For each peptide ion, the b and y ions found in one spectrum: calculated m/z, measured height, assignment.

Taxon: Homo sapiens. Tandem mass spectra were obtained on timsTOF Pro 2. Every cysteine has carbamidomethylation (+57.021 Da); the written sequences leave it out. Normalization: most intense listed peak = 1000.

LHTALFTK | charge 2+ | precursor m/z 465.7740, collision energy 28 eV
[248.160]=361 [y2],
[251.150]=482 [b2],
[352.198]=262 [b3],
[395.229]=618 [y3],
[423.235]=440 [b4],
[508.313]=592 [y4],
[536.319]=471 [b5],
[579.350]=319 [y5],
[680.398]=1000 [y6],
[683.388]=325 [b6],
[784.435]=136 [b7],
[817.457]=288 [y7]

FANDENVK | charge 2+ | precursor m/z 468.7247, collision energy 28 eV
[219.113]=291 [b2],
[246.181]=522 [y2],
[448.183]=335 [b4],
[489.267]=242 [y4],
[604.294]=346 [y5],
[718.337]=1000 [y6],
[789.374]=709 [y7],
[790.337]=60 [b7]

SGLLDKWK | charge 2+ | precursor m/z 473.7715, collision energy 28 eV
[258.145]=188 [b3],
[333.192]=208 [y2],
[371.229]=53 [b4],
[461.287]=220 [y3],
[486.256]=104 [b5],
[576.314]=996 [y4],
[614.351]=125 [b6],
[689.398]=1000 [y5],
[800.430]=137 [b7],
[802.482]=231 [y6],
[859.504]=280 [y7]

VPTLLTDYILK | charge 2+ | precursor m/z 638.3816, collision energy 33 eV
[260.197]=1000 [y2],
[298.176]=638 [b3],
[411.260]=862 [b4],
[524.344]=488 [b5],
[536.344]=1000 [y4],
[651.371]=625 [y5],
[740.419]=775 [b7],
[752.419]=975 [y6],
[865.503]=488 [y7],
[903.482]=375 [b8],
[978.587]=800 [y8],
[1016.566]=125 [b9],
[1079.635]=962 [y9],
[1176.688]=137 [y10]

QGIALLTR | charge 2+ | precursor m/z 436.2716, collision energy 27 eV
[299.171]=412 [b3],
[389.251]=853 [y3],
[502.335]=686 [y4],
[573.372]=559 [y5],
[686.456]=657 [y6],
[743.477]=1000 [y7]

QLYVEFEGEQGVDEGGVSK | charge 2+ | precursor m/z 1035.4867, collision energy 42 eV
[242.150]=792 [b2],
[405.213]=610 [b3],
[447.256]=476 [y5],
[576.299]=1000 [y6],
[691.326]=122 [y7],
[790.394]=585 [y8],
[847.416]=585 [y9],
[909.435]=622 [b7]

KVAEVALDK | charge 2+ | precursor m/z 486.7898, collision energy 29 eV
[228.171]=335 [b2],
[262.140]=262 [y2],
[375.224]=251 [y3],
[527.319]=184 [b5],
[545.329]=609 [y5],
[598.356]=145 [b6],
[674.372]=201 [y6],
[711.440]=274 [b7],
[745.409]=1000 [y7],
[826.467]=620 [b8],
[844.477]=201 [y8]